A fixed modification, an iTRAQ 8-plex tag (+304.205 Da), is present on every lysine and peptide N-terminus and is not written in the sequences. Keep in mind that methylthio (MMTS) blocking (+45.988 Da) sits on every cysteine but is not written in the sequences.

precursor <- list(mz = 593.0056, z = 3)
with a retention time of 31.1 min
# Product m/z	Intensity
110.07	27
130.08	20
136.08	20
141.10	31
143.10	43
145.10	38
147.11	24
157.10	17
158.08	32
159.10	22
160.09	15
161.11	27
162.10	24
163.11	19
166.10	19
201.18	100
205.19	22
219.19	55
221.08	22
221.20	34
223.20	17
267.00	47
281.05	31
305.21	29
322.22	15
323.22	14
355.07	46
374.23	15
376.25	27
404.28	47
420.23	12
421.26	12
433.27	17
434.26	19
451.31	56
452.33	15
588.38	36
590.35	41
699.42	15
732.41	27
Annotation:
m/z 451.31: y1
m/z 588.38: y2
m/z 404.28: b1
m/z 590.35: b3
m/z 732.41: b5
m/z 699.42: y3-17
m/z 110.07: immonium H
m/z 305.21: tag ion
Putative peptide: VADAATEVQHK (prob. 99%)
Mods: only the fixed ones; Elemental formula: C63[13C]14H129N21[15N]2O24; Calculated mass: 1775.9991 Da; Explained intensity: 24%; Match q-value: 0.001; Protein match: Centrosomal protein of 170 kDa (CEP170, Q5SW79); Species: Homo sapiens; Measured neutral mass: 1775.995 Da

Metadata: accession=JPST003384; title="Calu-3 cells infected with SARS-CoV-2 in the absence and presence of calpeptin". This sample is of Homo sapiens origin. Conditions of this sample: strain: Calu-3; material: cells. Proteins were subjected to digestion with trypsin. Measured on TripleTOF 5600.